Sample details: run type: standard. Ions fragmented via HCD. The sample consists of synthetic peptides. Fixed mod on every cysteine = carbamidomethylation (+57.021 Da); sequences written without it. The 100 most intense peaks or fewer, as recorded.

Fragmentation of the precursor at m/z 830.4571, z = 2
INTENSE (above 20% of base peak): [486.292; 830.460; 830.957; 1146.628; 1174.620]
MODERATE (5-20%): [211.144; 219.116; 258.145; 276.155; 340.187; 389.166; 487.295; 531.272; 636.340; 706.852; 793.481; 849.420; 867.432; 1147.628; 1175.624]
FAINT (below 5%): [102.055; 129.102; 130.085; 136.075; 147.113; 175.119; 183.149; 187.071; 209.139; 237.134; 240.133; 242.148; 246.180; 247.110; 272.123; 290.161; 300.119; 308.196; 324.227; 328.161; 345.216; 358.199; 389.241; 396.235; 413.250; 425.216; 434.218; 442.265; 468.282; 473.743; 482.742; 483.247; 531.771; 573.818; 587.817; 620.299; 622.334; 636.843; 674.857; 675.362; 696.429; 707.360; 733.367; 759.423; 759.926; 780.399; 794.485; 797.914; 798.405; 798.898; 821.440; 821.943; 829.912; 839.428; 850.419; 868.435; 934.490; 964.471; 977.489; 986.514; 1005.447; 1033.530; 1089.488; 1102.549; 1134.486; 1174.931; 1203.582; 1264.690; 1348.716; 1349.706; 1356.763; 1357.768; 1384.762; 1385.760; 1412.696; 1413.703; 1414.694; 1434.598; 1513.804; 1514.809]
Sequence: AAPRPEASSPPLPLEK, high, 99%
Explained intensity: 84%; Cleavages seen: 12 of 15
Fragment assignments: precursor++ (830.460) | precursor++ 13C (830.957) | y4 (486.292) | b12 (1174.620) | a12 (1146.628) | b12 13C (1175.624) | b9 (867.432) | a12 13C (1147.628) | int PLE (340.187) | y2 (276.155) | y2-H2O (258.145) | int PL (211.144) | y7 (793.481) | b11++ (531.272) | b9-H2O (849.420) | b13++ (636.340) | y4 13C (487.295) | y1 (147.113) | int PL-CO (183.149) | b10++ (482.742) | y1-H2O (129.102) | b9 13C (868.435) | b14 (1384.762) | b10-H2O++ (473.743) | y14++ (759.423) | b4 (396.235) | b15 (1513.804) | precursor-H2O++ (821.440) | a14 (1356.763) | y4-H2O (468.282) | precursor-H2O++ 13C (821.943) | b9-H2O++ (425.216) | b6 (622.334) | y12 (1264.690) | b3 (240.133) | b13++ 13C (636.843) | b11++ 13C (531.771) | y14++ 13C (759.926) | y1-NH3 (130.085) | y7 13C (794.485) | b10++ 13C (483.247) | int PPL (308.196) | a14 13C (1357.768) | b9-H2O 13C (850.419) | b14 13C (1385.760) | b8 (780.399) | y3 (389.241) | b12++ (587.817) | y6 (696.429) | b15 13C (1514.809) | int SSP (272.123) | imm(E) (102.055) | int LPL (324.227) | b10 (964.471) | b9++ (434.218)